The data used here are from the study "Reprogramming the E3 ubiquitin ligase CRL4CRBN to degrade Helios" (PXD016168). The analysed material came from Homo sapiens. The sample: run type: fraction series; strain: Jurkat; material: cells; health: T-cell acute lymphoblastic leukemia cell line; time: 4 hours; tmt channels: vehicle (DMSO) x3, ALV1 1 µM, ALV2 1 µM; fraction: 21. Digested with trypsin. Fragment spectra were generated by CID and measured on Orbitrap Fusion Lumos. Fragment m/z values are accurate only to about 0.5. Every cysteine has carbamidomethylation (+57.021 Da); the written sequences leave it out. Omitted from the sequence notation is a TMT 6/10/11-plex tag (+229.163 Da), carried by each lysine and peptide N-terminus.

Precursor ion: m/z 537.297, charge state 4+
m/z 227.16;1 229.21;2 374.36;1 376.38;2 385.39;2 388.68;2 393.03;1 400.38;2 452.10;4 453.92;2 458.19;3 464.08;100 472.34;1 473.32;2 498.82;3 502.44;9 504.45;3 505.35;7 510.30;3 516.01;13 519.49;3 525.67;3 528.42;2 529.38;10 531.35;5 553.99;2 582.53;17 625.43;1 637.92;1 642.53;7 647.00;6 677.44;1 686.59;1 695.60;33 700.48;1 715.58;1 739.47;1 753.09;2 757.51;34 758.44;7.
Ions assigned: 376.38 -> y(1) +K; 504.45 -> y(2) +Q; 453.92 -> y(5)^2 +HHQ; 510.30 -> y(6)^2 +L; 582.53 -> y(8)^2 +GS; 647.00 -> y(9)^2 +E; 695.60 -> y(10)^2 +P; 464.08 -> y(10)^3; 753.09 -> y(11)^2 +D; 502.44 -> y(11)^3; 529.38 -> b(3) +GLE; 642.53 -> b(4) +L; 757.51 -> b(5) +D; 758.44 -> b(5) M+1
Proposed peptide: GLELDPEGSLHHQQK [confident]
Calculated mass: 2145.1584 Da | Intensity explained: 78% | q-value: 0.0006 | Protein: Integrin alpha-5 (ITGA5, P08648) | Location: 879-893 | Order taken from the database: G1-E3, G8-S9, H11-Q13